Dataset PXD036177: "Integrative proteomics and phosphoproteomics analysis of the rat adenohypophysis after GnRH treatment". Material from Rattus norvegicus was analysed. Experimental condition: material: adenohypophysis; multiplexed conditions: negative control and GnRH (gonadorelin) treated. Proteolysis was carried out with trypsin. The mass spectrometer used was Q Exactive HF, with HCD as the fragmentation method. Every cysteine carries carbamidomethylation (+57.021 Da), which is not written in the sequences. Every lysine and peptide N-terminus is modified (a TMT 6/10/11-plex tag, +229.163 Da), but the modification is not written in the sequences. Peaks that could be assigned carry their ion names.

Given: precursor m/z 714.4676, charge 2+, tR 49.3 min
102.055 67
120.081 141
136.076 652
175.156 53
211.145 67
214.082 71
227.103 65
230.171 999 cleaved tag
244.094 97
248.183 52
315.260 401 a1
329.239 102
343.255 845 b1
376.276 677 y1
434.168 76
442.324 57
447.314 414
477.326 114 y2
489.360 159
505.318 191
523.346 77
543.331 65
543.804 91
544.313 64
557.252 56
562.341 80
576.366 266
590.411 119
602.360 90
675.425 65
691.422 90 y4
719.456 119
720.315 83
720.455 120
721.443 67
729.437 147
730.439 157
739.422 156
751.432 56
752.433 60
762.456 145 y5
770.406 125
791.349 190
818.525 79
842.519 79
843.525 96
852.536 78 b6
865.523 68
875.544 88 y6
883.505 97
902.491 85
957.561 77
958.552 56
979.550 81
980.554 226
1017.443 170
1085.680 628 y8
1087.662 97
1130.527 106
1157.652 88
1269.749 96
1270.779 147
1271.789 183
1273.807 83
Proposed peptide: IPLLADVTK, very high, 99%
Mods: only the fixed ones
Elemental formula: C61[13C]8H120N12[15N]2O17
Precursor error: +2.9 ppm
Explained intensity: 39%
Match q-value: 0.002
Neutral mass: 1426.921 Da
Peptide ends: one end was not made by the enzyme
Order not fixed by the main ion series: P2-L3